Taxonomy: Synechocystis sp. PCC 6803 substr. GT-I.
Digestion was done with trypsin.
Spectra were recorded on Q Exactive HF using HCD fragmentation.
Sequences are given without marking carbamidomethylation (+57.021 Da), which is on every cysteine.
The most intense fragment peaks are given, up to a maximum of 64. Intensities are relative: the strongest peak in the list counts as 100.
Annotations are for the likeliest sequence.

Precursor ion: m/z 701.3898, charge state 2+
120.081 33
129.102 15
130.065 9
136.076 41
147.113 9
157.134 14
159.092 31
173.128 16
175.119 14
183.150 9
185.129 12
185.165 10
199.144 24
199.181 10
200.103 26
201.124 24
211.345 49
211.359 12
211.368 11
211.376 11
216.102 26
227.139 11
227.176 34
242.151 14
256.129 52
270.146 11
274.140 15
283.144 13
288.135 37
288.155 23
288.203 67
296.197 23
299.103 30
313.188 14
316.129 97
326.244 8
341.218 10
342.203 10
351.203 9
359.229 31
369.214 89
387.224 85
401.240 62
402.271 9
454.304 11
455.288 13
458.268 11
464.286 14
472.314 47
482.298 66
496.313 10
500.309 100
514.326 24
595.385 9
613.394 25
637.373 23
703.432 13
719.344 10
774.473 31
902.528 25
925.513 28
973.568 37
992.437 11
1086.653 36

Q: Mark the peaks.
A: y1+ +K 147.113; y4+ +ALA 402.271; y7+ +STI 703.432; y8+ +A 774.473; y9+ +Q 902.528; y10+ +A 973.568; y11+ +I 1086.653; b2+ +WE 316.129; y1-H2O+ 129.102; y2-NH3+ 201.124; a2+ 288.135; IAQ internal 313.188; imm(W) 159.092

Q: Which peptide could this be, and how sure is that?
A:
  WEIAQASTIALAK (prob. 99%)

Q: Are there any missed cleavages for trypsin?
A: Missed cleavages: none.

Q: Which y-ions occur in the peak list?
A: y1, y4, y7, y8, y9, y10 and y11.

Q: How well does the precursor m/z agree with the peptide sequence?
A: The calculated m/z equals 701.3905; accordingly, the error equals -0.9 ppm.